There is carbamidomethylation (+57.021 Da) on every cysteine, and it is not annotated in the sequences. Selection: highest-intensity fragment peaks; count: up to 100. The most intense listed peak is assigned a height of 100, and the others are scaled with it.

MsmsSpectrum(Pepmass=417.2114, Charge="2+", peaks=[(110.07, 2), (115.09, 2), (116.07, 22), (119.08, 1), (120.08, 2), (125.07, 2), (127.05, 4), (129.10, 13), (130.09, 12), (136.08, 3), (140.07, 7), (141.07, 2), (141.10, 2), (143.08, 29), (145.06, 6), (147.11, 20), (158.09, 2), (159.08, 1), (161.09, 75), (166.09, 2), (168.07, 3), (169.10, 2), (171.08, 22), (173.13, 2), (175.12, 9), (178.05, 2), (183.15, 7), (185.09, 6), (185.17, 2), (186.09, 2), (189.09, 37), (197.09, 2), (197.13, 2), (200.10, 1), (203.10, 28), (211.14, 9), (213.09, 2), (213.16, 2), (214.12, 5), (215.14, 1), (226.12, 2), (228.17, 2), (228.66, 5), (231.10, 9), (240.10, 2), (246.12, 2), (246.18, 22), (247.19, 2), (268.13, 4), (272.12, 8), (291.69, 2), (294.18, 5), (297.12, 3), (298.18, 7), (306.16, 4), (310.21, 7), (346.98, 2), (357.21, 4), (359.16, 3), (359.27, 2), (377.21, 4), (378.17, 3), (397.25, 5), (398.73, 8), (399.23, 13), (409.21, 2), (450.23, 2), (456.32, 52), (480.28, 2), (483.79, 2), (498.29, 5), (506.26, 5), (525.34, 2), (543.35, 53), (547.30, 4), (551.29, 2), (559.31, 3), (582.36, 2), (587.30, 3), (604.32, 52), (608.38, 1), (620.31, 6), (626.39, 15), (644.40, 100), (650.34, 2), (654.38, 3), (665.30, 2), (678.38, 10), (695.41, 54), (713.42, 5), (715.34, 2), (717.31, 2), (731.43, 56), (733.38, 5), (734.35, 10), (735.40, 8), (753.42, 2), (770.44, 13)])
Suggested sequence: VNNPDFK 90%
Formula: C37H56N10O12; Monoisotopic mass: 832.4079 Da; Precursor error: +0.4 ppm; Share of listed intensity explained: 9%; Cleavages seen: 6 of 6; Protein match: RNA transcription, translation and transport factor protein (RTRAF, Q9Y224); Taxon: Homo sapiens; Measured neutral mass: 832.408 Da; Termini: one end was not made by the enzyme; Stretches of unproven order: none
Annotated peaks:
120.08  imm F
129.10  y1-H2O
130.09  y1-NH3
147.11  y1
197.09  b2-NH3
214.12  b2
294.18  y2
409.21  y3
506.26  y4
620.31  y5
717.31  y6-NH3
734.35  y6

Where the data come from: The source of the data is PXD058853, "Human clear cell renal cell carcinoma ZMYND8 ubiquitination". Taxon: Homo sapiens. Experimental condition: strain: HEK293T; material: cell lysate immunoprecipitate; genotype: overexpression of tagged ZMYND8, ubiquitin and SPOP. The proteins were cleaved with trypsin. Instrument for these spectra: LTQ Orbitrap Elite. Charge deconvolution was applied to those fragments whose charge was readable.